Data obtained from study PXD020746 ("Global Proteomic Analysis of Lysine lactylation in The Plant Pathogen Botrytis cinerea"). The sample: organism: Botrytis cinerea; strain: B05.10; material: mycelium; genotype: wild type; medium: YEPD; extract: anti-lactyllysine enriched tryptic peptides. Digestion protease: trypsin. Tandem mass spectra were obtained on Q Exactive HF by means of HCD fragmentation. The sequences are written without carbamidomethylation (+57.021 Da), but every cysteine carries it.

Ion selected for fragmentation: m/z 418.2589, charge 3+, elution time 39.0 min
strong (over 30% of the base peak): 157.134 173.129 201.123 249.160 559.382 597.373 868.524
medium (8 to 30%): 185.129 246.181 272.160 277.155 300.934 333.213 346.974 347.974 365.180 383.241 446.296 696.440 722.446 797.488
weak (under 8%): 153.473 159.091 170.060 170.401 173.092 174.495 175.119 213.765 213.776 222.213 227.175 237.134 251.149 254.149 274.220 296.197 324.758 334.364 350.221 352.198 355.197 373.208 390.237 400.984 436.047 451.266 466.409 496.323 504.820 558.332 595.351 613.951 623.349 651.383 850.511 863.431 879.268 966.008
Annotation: 246.18 is y2 +VK, 383.24 is y3 +H, 496.32 is y4 +L, 597.37 is y5 +T, 696.44 is y6 +V, 797.49 is y7 +T, 868.52 is y8 +A, 185.13 is b2 +AI, 272.16 is b3 +S, 850.51 is y8-18, 254.15 is b3-18, 157.13 is a2, 350.22 is internal-LHV, 352.20 is internal-TLH, 373.21 is internal-SLAT, 451.27 is internal-VTLH
Best hit: AISLATVTLHVK (99%)
PTMs: none; Calculated monoisotopic mass: 1251.7551 Da; Explained intensity: 38%; Stretches of unproven order: A1-I2, V11-K12